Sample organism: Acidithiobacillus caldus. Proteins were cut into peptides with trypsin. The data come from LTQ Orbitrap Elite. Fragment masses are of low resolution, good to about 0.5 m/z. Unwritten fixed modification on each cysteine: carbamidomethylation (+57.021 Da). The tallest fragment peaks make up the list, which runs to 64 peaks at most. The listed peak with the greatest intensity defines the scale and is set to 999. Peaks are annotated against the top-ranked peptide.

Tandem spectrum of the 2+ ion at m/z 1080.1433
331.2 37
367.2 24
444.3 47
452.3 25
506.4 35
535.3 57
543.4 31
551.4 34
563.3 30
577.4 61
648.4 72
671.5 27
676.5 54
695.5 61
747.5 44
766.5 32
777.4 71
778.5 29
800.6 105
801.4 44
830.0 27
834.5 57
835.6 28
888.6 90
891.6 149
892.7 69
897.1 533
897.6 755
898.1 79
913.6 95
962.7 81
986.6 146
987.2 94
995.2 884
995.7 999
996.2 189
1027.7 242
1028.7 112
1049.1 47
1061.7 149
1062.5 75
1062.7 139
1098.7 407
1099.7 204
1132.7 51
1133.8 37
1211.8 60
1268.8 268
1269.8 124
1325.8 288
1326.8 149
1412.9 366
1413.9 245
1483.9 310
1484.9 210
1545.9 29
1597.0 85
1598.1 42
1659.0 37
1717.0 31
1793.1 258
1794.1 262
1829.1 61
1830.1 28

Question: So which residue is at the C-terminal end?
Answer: That is lysine (K).

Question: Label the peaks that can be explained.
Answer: 331.2 -> y3 | 367.2 -> b4 | 444.3 -> y4 | 543.4 -> y5 | 563.3 -> b6 | 648.4 -> a7 | 671.5 -> y6 | 676.5 -> b7 | 747.5 -> b8 | 800.6 -> y7 | 801.4 -> y7 iso1 | 834.5 -> b9 | 835.6 -> b9 iso1 | 891.6 -> b10 | 892.7 -> b10 iso1 | 897.1 -> y18^2 | 913.6 -> y8 | 995.2 -> y20^2 | 1027.7 -> y9 | 1028.7 -> y9 iso1 | 1061.7 -> b12 | 1098.7 -> y10 | 1099.7 -> y10 iso1 | 1132.7 -> b13 | 1133.8 -> b13 iso1 | 1211.8 -> y11 | 1268.8 -> y12 | 1269.8 -> y12 iso1 | 1325.8 -> y13 | 1326.8 -> y13 iso1 | 1412.9 -> y14 | 1413.9 -> y14 iso1 | 1483.9 -> y15 | 1484.9 -> y15 iso1 | 1597.0 -> y16 | 1598.1 -> y16 iso1 | 1793.1 -> y18 | 1794.1 -> y18 iso1 | 1829.1 -> b19 | 1830.1 -> b19 iso1

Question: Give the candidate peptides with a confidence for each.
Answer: AVPVPVIASGGIANLEQVLALK
Confidence: near certain
Next best: none found

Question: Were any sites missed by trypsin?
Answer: Missed cleavages: none.

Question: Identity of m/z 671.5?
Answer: The annotation at m/z 671.5 is y6, which stands for the last 6 residues (QVLALK), charge 1+.